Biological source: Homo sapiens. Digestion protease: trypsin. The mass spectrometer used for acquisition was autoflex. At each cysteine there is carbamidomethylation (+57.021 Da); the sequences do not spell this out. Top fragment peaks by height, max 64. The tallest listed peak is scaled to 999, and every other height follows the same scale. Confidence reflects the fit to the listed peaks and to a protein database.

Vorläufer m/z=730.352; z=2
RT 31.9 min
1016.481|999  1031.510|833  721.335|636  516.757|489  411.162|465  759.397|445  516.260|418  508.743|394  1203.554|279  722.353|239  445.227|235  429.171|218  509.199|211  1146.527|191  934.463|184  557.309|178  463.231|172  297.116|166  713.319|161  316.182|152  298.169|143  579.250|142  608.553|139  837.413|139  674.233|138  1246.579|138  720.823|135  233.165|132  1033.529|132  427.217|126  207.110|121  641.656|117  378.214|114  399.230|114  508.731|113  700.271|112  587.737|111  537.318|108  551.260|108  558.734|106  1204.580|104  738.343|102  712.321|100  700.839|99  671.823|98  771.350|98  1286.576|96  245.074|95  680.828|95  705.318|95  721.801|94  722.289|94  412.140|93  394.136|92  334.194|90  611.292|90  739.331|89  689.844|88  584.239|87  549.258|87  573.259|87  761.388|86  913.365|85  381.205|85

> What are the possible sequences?
QQGDPPVEFATDR
Match confidence: 90%

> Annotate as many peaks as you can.
* 297.116 = b3-NH3
* 411.162 = b4-H2O
* 412.140 = b4-NH3
* 429.171 = b4
* 509.199 = b5-NH3
* 516.260 = y9^2+
* 516.757 = y9^2+ M+1
* 705.318 = b7-NH3
* 721.335 = p-H2O^2+
* 722.353 = b7
* 738.343 = y6
* 837.413 = y7
* 934.463 = y8
* 1031.510 = y9
* 1146.527 = y10
* 1203.554 = y11
Probably mixed in: TLTEPCPLASESR, 2+, precursor 730.85. Ions: b4 445.227, y5 549.258, y7 759.397, y9 1016.481